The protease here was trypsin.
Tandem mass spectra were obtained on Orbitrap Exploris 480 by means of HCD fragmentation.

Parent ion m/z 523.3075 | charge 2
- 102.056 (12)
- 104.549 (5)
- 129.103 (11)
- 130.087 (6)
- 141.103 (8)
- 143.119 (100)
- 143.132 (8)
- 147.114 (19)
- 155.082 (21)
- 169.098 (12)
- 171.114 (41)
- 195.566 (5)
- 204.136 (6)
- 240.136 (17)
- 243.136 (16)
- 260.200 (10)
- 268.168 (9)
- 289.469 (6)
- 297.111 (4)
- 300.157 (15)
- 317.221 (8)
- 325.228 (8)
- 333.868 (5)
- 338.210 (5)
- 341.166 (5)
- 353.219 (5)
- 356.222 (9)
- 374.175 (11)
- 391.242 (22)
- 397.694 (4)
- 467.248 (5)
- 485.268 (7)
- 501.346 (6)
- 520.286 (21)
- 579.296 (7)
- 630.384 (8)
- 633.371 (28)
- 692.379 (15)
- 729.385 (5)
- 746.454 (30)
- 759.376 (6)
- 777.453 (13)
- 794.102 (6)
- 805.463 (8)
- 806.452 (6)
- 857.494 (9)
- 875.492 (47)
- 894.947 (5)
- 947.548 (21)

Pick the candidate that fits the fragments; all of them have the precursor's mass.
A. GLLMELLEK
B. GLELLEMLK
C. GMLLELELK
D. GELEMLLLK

B = GLELLEMLK.

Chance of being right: 99%
Labelled peaks:
a2	143.119
y7	875.492
b2	171.114
y6	746.454
y5	633.371
y3	391.242
y4	520.286
y1	147.114
int LE	243.136
b3	300.157
immonium E	102.056
y1-H2O	129.103
int LEM	374.175
y2	260.200
y7-H2O	857.494
int LEL	356.222
int ELLE	485.268
y1-NH3	130.087
int LEL-H2O	338.210